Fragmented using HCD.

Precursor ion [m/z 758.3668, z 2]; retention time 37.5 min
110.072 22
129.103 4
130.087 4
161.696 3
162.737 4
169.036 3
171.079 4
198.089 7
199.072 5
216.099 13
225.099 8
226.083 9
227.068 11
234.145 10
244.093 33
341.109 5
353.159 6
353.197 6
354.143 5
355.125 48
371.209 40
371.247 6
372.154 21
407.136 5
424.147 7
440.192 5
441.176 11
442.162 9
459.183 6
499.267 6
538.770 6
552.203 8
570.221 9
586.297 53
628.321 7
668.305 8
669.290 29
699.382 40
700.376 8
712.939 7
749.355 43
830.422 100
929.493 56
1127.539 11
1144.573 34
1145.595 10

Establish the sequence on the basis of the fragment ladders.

Precursor m/z = 758.3668, charge = 2+, neutral mass = 1514.719 Da.

y fragments, read from the C-terminus, starting with one water and one proton (19.018):
y2 234.145: +215.127 = tentatively K + S, order unknown
y3 371.209: +137.064 = H
y4 499.267: +128.058 = Q
y5 586.297: +87.030 = S
y6 699.382: +113.085 = L/I
y7 830.422: +131.040 = M
y8 929.493: +99.071 = V
y10 1144.573: +215.080 = tentatively N + T, or Q + S, order unknown
What remains between the final y ion and the whole peptide (MH+)? 371.15 = unidentified residues

Starting from a proton (1.007), the b series reads from the N-terminus:
b2 244.093: +243.086 = tentatively D + Q, or E + N, or G + W, order unknown
b3 372.154: +128.061 = Q
b4 459.183: +87.029 = S

The complement of y 929.493 lies 128.06 from b 459.183: Q

That gives [243.086 Da]QSQVMLSQH[215.127 Da]; these steps do not settle the rest. L = Leu or Ile.

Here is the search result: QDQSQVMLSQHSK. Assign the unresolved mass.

243.086 Da is QD, whose residues add up to 243.086.
215.127 Da is SK, whose residues add up to 215.127.
The peptide's calculated mass is 1514.715 Da.

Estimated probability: 0.99
Ions assigned:
Imm-H	110.07
y1-H2O	129.10
y1-NH3	130.09
a2	216.10
int. HS	225.10
b2-H2O	226.08
b2-NH3	227.07
y2	234.15
b2	244.09
int. SQH	353.16
y3-H2O	353.20
b3-H2O	354.14
b3-NH3	355.13
y3	371.21
b3	372.15
int. SQHS	440.19
b4-H2O	441.18
b4-NH3	442.16
b4	459.18
y4	499.27
b5-NH3	570.22
y5	586.30
y11-NH3^2+	628.32
b6-H2O	668.31
b6-NH3	669.29
y6	699.38
prec-H2O^2+	749.36
y7	830.42
y8	929.49
y10-NH3	1127.54
y10	1144.57